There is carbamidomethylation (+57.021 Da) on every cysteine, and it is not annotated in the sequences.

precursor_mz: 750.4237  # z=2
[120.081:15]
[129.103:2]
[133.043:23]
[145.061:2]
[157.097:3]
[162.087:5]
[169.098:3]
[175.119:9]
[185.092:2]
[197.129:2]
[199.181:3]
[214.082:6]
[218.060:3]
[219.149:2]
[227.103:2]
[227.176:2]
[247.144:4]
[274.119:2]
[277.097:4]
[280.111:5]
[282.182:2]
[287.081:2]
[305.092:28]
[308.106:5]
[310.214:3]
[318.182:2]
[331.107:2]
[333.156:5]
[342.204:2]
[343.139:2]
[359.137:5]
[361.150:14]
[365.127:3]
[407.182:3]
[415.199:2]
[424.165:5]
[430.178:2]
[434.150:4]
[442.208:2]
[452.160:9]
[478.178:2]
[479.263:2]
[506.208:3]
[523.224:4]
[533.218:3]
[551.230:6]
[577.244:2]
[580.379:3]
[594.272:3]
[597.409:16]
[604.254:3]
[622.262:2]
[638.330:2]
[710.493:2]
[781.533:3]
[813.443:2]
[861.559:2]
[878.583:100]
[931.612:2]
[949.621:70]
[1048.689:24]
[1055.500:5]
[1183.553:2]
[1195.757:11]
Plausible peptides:
* SGCFVAPAIPVLLR (prob. 99%)
Modified residues: only the fixed ones | Formula: C69H114N18O17S | Monoisotopic mass: 1498.8330 Da | Precursor mass error: -0.1 ppm | Cleavages seen: 9 of 13 | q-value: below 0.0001 | Precursor neutral mass: 1498.833 Da
Fragment assignments: [(878.583, "y8"), (949.621, "y9"), (305.092, "b3"), (1048.689, "y10"), (133.043, "Imm-C(cam)"), (597.409, "y5"), (120.081, "Imm-F"), (1195.757, "y11"), (452.160, "b4"), (175.119, "y1"), (551.230, "b5"), (280.111, "int CF-28"), (424.165, "a4"), (308.106, "int CF"), (434.150, "b4-18"), (277.097, "a3"), (247.144, "int FV"), (580.379, "y5-17"), (604.254, "b6-18"), (594.272, "a6"), (199.181, "int LL-28"), (781.533, "y7"), (533.218, "b5-18"), (310.214, "int IPV"), (169.098, "int AP"), (365.127, "int GCF"), (218.060, "int GC"), (622.262, "b6"), (287.081, "b3-18"), (145.061, "b2"), (219.149, "int FV-28"), (710.493, "y6"), (227.176, "int LL"), (282.182, "int PAI"), (861.559, "y8-17"), (197.129, "int PV"), (318.182, "int FVA")]

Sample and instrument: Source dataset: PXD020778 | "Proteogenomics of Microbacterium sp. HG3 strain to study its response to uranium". This one is from Microbacterium sp. Conditions of this sample: strain: HG3. enzyme=trypsin. Data were collected on Q Exactive HF.